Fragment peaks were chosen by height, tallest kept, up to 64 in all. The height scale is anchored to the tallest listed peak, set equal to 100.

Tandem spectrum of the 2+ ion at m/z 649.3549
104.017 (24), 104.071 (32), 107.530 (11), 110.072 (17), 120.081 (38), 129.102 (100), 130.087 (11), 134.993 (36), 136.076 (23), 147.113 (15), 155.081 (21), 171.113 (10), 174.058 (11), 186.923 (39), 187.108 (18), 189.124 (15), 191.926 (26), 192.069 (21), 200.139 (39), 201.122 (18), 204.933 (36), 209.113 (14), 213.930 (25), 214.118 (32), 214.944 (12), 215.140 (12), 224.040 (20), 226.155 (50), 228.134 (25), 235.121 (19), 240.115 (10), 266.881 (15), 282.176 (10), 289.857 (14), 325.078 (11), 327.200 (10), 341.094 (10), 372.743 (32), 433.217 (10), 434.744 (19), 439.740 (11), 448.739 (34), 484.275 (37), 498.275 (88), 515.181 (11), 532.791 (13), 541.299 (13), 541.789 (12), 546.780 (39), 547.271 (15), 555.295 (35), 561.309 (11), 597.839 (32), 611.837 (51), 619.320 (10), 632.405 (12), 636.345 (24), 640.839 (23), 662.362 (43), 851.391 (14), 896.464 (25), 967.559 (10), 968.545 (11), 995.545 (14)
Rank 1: FERTKPHVNIG (almost certain)
Mass error: +1.1 ppm; Intensity explained: 33%; Bond coverage: 6 of 10; Protein match: Elongation factor Tu (tuf, A0A2Z6AV83); Residues: 6-16; Protein's organism: Desulfovibrio ferrophilus; Cleavage: one end was not made by the enzyme
Fragment annotation:
104.017 24 ?
104.071 32 ?
107.530 11 ?
110.072 17 immonium H
120.081 38 immonium F
129.102 100 ?
130.087 11 ?
134.993 36 ?
136.076 23 ?
147.113 15 ?
155.081 21 ?
171.113 10 y2-H2O
174.058 11 ?
186.923 39 ?
187.108 18 ?
189.124 15 y2
191.926 26 ?
192.069 21 ?
200.139 39 ?
201.122 18 ?
204.933 36 ?
209.113 14 ?
213.930 25 ?
214.118 32 ?
214.944 12 ?
215.140 12 ?
224.040 20 ?
226.155 50 ?
228.134 25 ?
235.121 19 ?
240.115 10 ?
266.881 15 ?
282.176 10 ?
289.857 14 ?
325.078 11 ?
327.200 10 int. TKP
341.094 10 ?
372.743 32 ?
433.217 10 b3
434.744 19 ?
439.740 11 b7-H2O++
448.739 34 b7++
484.275 37 ?
498.275 88 b8++
515.181 11 ?
532.791 13 ?
541.299 13 ?
541.789 12 ?
546.780 39 b9-NH3++
547.271 15 ?
555.295 35 b9++
561.309 11 ?
597.839 32 ?
611.837 51 b10++
619.320 10 y6-NH3
632.405 12 ?
636.345 24 y6
640.839 23 p-NH3++
662.362 43 b5
851.391 14 ?
896.464 25 b7
967.559 10 ?
968.545 11 ?
995.545 14 b8

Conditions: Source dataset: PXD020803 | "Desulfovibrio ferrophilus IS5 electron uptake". Sample organism: Desulfovibrio ferrophilus. Proteolysis: trypsin. The instrument was Q Exactive HF.